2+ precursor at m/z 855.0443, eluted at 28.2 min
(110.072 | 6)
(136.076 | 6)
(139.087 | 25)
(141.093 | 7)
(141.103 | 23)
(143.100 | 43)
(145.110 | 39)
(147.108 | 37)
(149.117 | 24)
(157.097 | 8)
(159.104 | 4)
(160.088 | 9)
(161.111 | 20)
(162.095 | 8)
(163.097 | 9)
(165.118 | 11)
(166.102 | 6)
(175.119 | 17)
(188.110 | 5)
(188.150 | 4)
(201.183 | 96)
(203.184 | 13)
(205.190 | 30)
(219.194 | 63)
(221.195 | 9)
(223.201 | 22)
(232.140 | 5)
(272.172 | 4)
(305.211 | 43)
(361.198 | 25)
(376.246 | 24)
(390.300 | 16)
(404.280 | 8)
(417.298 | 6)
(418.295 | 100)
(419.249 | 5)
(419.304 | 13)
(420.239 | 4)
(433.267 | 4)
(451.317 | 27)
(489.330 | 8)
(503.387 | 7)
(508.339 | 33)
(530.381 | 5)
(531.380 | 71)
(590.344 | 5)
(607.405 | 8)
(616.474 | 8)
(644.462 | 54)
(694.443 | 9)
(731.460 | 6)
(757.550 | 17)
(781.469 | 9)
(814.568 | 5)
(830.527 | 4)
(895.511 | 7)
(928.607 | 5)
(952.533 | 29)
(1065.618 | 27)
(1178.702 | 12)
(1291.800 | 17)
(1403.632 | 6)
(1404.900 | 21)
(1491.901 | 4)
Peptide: [iTRAQ8plex]-LLIIGNSSVGK[iTRAQ8plex], 50% / [iTRAQ8plex]-ILIIGNSSVGK[iTRAQ8plex], 50%
The sequence fits with Ile and with Leu.
Neutral mass: 1708.074 Da
Peak annotations (best match):
- 305.211: whole tag
- 390.300: a1
- 418.295: b1
- 451.317: y1
- 503.387: a2
- 508.339: y2
- 531.380: b2
- 607.405: y3
- 616.474: a3
- 644.462: b3
- 694.443: y4
- 757.550: b4
- 781.469: y5
- 814.568: b5
- 895.511: y6
- 928.607: b6
- 952.533: y7
- 1065.618: y8
- 1178.702: y9

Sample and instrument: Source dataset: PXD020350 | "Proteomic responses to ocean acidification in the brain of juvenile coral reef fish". Sample species: Acanthochromis polyacanthus. The sample: material: whole brain; time: juvenile, 5 weeks old; extract: protein, tryptic peptides, SCX fractionated; mixed channels: control and elevated CO2 (short-term, long-term, inter-generational) for sensitive and tolerant parental phenotypes. Digested with trypsin. Tandem mass spectra were obtained on Q Exactive HF.